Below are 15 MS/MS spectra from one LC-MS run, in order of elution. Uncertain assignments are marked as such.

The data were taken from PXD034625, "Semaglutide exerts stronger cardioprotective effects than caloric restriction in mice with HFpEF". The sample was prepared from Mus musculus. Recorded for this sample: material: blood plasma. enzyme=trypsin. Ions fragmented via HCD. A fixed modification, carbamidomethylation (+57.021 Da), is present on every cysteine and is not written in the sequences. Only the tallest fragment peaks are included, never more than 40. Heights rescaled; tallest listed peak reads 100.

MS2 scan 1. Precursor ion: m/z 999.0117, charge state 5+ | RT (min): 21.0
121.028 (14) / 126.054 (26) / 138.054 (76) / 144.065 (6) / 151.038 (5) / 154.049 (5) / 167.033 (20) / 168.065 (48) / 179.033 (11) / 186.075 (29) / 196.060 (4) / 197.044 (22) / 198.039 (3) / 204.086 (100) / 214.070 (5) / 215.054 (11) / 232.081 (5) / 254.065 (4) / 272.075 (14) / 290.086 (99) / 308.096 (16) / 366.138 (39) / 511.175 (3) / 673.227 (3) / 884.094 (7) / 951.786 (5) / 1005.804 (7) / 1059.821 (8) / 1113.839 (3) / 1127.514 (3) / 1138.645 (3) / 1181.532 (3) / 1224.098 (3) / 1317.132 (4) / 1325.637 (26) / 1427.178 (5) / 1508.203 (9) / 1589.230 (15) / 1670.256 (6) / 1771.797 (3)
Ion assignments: -
Putative IDs: no peptide assigned

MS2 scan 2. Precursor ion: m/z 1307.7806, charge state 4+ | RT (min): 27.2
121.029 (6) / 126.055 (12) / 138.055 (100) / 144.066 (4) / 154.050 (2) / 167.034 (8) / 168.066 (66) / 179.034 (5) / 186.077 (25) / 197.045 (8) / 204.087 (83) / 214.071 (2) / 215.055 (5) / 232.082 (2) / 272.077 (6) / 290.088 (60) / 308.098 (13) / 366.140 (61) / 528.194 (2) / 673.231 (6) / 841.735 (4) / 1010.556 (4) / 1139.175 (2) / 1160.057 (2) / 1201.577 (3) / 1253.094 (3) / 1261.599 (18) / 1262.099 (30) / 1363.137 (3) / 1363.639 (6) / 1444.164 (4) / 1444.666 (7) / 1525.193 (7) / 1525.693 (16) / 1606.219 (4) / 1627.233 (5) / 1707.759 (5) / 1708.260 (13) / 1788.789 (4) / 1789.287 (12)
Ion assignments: -
Putative IDs: unassigned

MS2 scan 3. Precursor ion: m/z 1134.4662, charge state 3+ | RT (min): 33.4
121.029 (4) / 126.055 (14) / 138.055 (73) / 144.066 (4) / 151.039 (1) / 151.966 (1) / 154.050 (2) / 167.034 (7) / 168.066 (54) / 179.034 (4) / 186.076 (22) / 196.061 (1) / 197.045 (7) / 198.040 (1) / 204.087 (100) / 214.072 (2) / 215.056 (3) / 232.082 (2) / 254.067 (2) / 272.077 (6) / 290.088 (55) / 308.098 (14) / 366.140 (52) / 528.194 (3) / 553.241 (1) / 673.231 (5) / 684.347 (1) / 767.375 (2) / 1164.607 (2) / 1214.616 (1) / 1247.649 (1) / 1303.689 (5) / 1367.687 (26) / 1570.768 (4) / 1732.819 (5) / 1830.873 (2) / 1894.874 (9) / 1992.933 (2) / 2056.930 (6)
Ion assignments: ox HexNAc 204.087 | ox HexNAc fragment 138.055 | ox NeuGc-H2O 290.088 | ox HexNAc-2H2O 168.066 | ox HexHexNAc 366.140 | Y1 1367.687 | ox HexNAc-H2O 186.076 | ox NeuGc 308.098 | Y4 1894.874 | Y5 2056.930 | Y3 1732.819 | ox HexNAc fragment 144.066 | Y2 1570.768 | ox Hex2HexNAc 528.194 | Y0 1164.607 | y7 767.375 | y5 553.241 | Y1++ 684.347
Putative IDs:
* ALN[Glycan:HexNAc4Hex5NeuGc2]VTLSSM[Oxidation]GR	0.90

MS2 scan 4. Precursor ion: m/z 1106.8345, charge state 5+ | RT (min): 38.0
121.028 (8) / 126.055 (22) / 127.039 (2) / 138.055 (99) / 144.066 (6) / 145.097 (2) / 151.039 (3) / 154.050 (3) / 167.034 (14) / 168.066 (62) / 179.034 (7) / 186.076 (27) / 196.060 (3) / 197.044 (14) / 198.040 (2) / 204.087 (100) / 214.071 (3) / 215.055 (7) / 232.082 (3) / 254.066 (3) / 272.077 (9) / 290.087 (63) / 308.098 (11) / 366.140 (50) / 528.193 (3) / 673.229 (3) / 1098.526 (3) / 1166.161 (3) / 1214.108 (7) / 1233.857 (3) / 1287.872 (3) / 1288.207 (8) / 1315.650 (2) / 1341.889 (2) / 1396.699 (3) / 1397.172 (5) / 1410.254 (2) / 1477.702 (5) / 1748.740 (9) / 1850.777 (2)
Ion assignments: -
Putative IDs: unknown

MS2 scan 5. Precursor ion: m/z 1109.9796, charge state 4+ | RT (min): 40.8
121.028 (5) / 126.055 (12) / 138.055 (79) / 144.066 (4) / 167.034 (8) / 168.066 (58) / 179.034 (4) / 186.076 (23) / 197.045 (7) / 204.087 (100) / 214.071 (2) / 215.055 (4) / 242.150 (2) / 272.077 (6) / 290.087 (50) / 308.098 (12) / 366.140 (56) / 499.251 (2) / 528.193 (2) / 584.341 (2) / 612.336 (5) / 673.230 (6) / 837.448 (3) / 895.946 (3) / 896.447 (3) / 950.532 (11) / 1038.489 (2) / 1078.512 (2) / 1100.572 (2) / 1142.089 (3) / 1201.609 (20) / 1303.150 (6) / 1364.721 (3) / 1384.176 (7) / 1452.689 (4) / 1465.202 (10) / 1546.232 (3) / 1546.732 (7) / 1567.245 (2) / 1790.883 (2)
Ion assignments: ox HexNAc 204.087 | ox HexNAc fragment 138.055 | ox HexNAc-2H2O 168.066 | ox HexHexNAc 366.140 | ox NeuGc-H2O 290.087 | ox HexNAc-H2O 186.076 | Y1++ 1201.609 | ox NeuGc 308.098 | b9 950.532 | Y4++ 1465.202 | Y3++ 1384.176 | Y5++ isotope 1546.732 | Y2++ 1303.150 | b6 612.336 | ox HexNAc fragment 144.066 | Y5++ 1546.232 | b8 837.448 | b13 1364.721 | ox Hex2HexNAc 528.193 | a6 584.341 | b2 242.150 | b5 499.251
Putative IDs:
* LQEGALPQLPPGYPPHSGAN[Glycan:HexNAc4Hex5NeuGc2]R picked at isotope +1	0.90

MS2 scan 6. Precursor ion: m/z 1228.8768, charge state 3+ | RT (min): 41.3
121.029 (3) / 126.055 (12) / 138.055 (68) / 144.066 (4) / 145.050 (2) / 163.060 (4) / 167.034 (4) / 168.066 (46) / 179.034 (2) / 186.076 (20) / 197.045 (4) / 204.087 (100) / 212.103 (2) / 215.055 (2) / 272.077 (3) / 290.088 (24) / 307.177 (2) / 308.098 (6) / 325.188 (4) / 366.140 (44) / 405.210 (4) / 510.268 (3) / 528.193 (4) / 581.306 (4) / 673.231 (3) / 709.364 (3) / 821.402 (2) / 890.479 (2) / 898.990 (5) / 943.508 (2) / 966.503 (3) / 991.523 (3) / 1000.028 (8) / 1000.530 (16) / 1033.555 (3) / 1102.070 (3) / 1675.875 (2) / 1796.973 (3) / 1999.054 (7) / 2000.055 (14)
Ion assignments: -
Putative IDs: unknown

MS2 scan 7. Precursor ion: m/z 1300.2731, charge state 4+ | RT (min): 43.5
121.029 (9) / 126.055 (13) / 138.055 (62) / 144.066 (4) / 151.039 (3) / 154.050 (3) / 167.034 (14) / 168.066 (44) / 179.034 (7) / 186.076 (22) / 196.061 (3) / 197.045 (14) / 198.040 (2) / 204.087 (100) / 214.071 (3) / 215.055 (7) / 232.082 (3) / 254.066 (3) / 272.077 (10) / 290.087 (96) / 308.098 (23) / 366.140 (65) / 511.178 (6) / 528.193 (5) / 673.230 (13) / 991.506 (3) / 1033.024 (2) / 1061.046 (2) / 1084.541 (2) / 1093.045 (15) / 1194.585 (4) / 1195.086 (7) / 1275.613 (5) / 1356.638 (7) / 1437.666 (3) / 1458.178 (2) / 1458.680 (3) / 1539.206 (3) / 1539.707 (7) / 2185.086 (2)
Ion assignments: -
Putative IDs: none found

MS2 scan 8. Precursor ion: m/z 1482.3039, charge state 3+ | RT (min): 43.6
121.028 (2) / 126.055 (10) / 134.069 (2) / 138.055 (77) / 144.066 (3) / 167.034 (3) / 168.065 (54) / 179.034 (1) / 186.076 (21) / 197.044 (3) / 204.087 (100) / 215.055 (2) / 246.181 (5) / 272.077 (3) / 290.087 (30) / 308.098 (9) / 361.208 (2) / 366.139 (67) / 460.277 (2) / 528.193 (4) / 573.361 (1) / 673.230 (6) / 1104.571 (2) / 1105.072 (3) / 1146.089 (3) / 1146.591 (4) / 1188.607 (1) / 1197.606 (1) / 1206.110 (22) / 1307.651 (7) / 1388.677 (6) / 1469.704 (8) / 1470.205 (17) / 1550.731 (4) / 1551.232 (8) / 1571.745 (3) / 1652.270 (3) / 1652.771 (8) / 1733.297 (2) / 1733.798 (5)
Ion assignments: ox HexNAc 204.087 | ox HexNAc fragment 138.055 | ox HexHexNAc 366.139 | ox HexNAc-2H2O 168.065 | ox NeuGc-H2O 290.087 | Y1++ 1206.110 | ox HexNAc-H2O 186.076 | Y4++ isotope 1470.205 | ox NeuGc 308.098 | Y5++ isotope 1551.232 | Y4++ 1469.704 | Y2++ 1307.651 | Y3++ 1388.677 | y2 246.181 | ox Hex2HexNAc 528.193 | Y5++ 1550.731 | Y0++ isotope 1105.072 | ox HexNAc fragment 144.066 | Y0++ 1104.571 | y4 460.277 | y3 361.208 | y5 573.361
Putative IDs:
* IN[Glycan:HexNAc4Hex5NeuGc2]VSYTGERPSSNMVIVDVK	0.90

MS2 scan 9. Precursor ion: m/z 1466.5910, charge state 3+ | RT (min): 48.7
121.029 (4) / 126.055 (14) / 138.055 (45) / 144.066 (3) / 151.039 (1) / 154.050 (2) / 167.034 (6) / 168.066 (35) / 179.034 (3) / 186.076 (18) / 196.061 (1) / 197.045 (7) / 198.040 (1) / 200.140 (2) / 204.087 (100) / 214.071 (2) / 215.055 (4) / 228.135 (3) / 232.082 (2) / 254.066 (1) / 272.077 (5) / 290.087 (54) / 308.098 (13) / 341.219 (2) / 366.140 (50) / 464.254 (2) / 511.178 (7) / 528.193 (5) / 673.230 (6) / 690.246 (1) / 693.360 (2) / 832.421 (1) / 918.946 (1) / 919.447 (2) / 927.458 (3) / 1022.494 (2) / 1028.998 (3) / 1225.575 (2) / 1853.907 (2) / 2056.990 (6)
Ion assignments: ox HexNAc 204.087 | ox NeuGc-H2O 290.087 | ox HexHexNAc 366.140 | ox HexNAc fragment 138.055 | ox HexNAc-2H2O 168.066 | ox HexNAc-H2O 186.076 | ox NeuGc 308.098 | Y1 2056.990 | ox Hex2HexNAc 528.193 | Y1++ 1028.998 | ox HexNAc fragment 144.066 | Y0++ 927.458 | b2 228.135 | y4 464.254 | b3 341.219 | Y0 1853.907 | b8 919.447 | y6 693.360 | a2 200.140 | y9 1022.494 | b7 832.421
Putative IDs:
* NLINDYVSN[Glycan:HexNAc4Hex5NeuGc3]QTQGM[Oxidation]IK	0.90

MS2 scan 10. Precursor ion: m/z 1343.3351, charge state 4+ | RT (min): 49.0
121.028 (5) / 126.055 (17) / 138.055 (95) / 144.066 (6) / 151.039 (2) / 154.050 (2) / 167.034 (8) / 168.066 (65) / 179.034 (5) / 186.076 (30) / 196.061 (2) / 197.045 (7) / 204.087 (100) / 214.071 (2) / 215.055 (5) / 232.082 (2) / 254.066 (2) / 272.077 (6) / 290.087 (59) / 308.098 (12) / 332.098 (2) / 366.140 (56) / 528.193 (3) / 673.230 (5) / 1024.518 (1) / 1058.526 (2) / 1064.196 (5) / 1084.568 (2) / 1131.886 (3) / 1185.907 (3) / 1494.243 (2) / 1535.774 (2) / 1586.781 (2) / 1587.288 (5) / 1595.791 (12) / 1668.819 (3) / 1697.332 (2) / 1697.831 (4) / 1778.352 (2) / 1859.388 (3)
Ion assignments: -
Putative IDs: no peptide assigned

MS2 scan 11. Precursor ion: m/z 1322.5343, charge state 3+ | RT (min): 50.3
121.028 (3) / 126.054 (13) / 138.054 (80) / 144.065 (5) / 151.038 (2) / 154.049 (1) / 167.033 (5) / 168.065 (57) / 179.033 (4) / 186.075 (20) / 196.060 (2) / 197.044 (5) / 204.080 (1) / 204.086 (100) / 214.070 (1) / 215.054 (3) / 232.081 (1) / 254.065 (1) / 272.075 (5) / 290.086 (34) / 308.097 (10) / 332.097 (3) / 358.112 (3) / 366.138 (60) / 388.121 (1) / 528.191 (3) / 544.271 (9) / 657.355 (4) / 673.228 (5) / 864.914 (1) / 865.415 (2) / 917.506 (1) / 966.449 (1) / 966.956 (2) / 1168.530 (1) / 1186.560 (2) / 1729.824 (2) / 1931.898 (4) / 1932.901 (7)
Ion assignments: ox HexNAc 204.086 | ox HexNAc fragment 138.054 | ox HexHexNAc 366.138 | ox HexNAc-2H2O 168.065 | ox NeuGc-H2O 290.086 | ox HexNAc-H2O 186.075 | ox NeuGc 308.097 | y5 544.271 | Y1 isotope 1932.901 | ox HexNAc fragment 144.065 | y6 657.355 | Y1 1931.898 | ox Hex2HexNAc 528.191 | Y0++ isotope 865.415 | Y1++ isotope 966.956 | b11-NH3 1168.530 | Y1++ 966.449 | Y0++ 864.914 | y8 917.506
Putative IDs:
* YTGN[Glycan:HexNAc4Hex5NeuGc2]ASAM[Oxidation]FILPDQGK	0.90

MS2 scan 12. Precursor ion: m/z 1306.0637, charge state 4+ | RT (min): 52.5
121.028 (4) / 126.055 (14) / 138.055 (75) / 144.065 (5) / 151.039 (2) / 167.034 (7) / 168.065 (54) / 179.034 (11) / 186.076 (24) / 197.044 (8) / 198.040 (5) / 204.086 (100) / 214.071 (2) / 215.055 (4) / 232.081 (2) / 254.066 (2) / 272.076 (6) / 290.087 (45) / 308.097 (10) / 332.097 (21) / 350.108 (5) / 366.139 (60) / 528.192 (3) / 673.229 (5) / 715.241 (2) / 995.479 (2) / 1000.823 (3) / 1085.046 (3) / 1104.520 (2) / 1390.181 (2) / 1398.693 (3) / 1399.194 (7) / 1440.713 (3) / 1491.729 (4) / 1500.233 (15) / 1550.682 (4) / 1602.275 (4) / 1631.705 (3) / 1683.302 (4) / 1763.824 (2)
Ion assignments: -
Putative IDs: unknown

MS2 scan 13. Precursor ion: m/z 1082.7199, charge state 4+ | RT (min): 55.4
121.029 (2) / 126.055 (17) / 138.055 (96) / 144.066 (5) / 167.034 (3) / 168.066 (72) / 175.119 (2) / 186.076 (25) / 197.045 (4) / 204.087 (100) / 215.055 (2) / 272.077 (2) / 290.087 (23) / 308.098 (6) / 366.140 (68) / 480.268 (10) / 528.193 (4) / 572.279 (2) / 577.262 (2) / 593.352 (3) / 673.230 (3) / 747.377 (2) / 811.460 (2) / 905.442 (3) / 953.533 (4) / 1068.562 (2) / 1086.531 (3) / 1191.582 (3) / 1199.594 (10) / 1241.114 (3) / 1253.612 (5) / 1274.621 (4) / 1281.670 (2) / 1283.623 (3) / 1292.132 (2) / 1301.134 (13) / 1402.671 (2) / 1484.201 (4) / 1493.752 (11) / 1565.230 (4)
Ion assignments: ox HexNAc 204.087 | ox HexNAc fragment 138.055 | ox HexNAc-2H2O 168.066 | ox HexHexNAc 366.140 | ox HexNAc-H2O 186.076 | ox NeuGc-H2O 290.087 | Y1++ 1301.134 | y14 1493.752 | Y0++ 1199.594 | y4 480.268 | ox NeuGc 308.098 | ox HexNAc fragment 144.066 | y9 953.533 | ox Hex2HexNAc 528.193 | y5 593.352 | b9 905.442 | Y2++ 1402.671 | y1 175.119 | y10 1068.562 | y14++ 747.377 | y12 1281.670 | y7 811.460
Putative IDs:
* N[Glycan:HexNAc4Hex5NeuGc1]ISEGFSGIPDNVDAAFALPAHR	0.90

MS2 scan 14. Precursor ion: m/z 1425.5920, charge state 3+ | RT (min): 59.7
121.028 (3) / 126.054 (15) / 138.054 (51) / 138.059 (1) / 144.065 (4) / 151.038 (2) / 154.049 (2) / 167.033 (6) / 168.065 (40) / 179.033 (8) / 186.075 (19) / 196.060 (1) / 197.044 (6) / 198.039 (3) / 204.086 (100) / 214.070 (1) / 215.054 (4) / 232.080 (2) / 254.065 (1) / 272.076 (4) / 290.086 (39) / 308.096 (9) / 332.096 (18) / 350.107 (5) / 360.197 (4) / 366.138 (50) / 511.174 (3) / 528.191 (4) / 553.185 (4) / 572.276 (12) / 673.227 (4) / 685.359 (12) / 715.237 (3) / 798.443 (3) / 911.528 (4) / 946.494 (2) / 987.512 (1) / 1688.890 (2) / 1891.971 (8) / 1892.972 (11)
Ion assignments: ox HexNAc 204.086 | ox HexNAc fragment 138.054 | ox HexHexNAc 366.138 | ox HexNAc-2H2O 168.065 | ox NeuGc-H2O 290.086 | ox HexNAc-H2O 186.075 | y5 572.276 | y6 685.359 | Y1 isotope 1892.972 | ox NeuGc 308.096 | Y1 1891.971 | y3 360.197 | ox Hex2HexNAc 528.191 | ox HexNAc fragment 144.065 | y8 911.528 | y7 798.443 | Y0 1688.890 | Y1++ 946.494 | b10-NH3 987.512
Putative IDs:
* YTGNASALLILPDQGR with an N-glycan of about 2586 Da, composition not settled	0.90

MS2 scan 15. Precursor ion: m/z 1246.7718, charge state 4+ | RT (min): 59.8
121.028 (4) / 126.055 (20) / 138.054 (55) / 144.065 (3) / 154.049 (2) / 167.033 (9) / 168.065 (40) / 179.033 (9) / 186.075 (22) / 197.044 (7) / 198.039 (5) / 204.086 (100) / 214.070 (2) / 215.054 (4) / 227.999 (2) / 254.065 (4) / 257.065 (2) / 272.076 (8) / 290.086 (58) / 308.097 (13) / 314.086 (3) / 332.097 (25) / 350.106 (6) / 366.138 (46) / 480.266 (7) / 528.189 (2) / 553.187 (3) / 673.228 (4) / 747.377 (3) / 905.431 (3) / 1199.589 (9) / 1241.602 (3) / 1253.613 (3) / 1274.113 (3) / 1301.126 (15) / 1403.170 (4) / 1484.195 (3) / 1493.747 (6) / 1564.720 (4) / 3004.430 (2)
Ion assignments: -
Putative IDs: none found